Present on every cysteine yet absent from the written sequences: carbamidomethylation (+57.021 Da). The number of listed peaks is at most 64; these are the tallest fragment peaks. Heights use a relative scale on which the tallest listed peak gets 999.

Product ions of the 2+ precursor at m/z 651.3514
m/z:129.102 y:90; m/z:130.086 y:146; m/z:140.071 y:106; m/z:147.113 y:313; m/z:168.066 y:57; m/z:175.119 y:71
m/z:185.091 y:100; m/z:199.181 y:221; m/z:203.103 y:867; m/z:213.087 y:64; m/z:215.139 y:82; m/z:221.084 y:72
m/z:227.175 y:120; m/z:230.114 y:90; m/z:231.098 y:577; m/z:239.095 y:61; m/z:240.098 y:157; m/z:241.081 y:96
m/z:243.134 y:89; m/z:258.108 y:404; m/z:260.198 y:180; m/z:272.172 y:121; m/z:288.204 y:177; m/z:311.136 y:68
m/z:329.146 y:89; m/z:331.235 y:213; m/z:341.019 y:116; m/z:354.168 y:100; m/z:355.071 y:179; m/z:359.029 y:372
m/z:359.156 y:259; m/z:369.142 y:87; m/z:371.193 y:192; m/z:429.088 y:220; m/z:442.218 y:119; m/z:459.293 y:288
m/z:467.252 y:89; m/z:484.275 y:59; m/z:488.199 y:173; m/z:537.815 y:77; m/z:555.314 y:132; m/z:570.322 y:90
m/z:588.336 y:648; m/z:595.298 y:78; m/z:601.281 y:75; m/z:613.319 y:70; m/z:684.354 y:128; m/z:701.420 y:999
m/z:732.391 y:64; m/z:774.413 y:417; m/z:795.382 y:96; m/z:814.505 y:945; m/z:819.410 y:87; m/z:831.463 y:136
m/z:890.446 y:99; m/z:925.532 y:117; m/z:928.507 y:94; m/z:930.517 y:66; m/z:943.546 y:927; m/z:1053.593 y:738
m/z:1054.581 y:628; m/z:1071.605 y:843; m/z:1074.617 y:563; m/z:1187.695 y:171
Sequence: TEQELLEQAIK
Match confidence: 99%
Modified residues: none | Chemical formula: C56H96N14O21 | Calculated mass: 1300.6874 Da | Precursor mass error: +0.6 ppm | Explained intensity: 71% | Bonds covered: 9 of 10 | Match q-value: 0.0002 | Observed mass: 1300.688 Da
Assignments: {"129.102": "y1-18", "130.086": "y1-17", "147.113": "y1", "199.181": "int LL-28", "203.103": "a2", "213.087": "b2-18", "215.139": "int EL-28", "227.175": "int LL", "230.114": "int EQ-28", "231.098": "b2", "240.098": "int EQ-18", "243.134": "int EL", "258.108": "int EQ", "260.198": "y2", "311.136": "int EQA-18", "329.146": "int EQA", "331.235": "y3", "359.156": "b3", "371.193": "int QEL", "459.293": "y4", "484.275": "int QELL", "488.199": "b4", "570.322": "y5-18", "588.336": "y5", "601.281": "b5", "701.420": "y6", "814.505": "y7", "925.532": "y8-18", "943.546": "y8", "1053.593": "y9-18", "1054.581": "y9-17", "1071.605": "y9"}

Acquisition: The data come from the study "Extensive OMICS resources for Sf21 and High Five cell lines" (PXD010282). Species listed for the study: Spodoptera frugiperda and Trichoplusia ni. Experimental condition: strain: High Five; material: cells; extract: tryptic peptides, high pH reversed-phase prefractionated; method: MaxQuant Andromeda peak list, HCD FTMS. The proteins had been digested by trypsin. Charge deconvolution was applied to those fragments whose charge was readable.